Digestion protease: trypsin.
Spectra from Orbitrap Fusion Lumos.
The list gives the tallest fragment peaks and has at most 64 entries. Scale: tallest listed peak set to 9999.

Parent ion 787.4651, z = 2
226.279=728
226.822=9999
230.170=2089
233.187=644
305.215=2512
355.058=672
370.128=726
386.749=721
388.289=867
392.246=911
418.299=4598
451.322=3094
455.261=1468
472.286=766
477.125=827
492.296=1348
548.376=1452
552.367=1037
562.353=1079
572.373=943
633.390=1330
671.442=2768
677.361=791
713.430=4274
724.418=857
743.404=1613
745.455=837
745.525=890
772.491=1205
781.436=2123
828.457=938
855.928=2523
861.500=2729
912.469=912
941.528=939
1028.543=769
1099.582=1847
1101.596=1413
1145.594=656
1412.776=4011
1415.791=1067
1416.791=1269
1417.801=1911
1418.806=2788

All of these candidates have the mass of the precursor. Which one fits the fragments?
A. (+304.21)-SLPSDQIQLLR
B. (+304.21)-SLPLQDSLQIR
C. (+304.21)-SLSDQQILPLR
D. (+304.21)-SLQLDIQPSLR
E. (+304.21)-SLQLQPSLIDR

(+304.21)-SLQLDIQPSLR, labeled D. Totals of matched b and y ions: 1 for A, 1 for B, 1 for C, 6 for D and 4 for E.

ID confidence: firm
Interpreted peaks: 713.430 y6 | 861.500 b5 | 305.215 tag ion | 455.261 y4-NH3 | 633.390 b3 | 828.457 y7 | 392.246 b1 | 472.286 y4
Probable co-eluting peptide: (+304.21)-LPGVTQTEVGYMGGDTK(+304.21)/3 at m/z 787.76, with 451.322 y1 | 552.367 y2 | 572.373 b3 | 671.442 b4 | 724.418 y4 | 772.491 b5 | 781.436 y5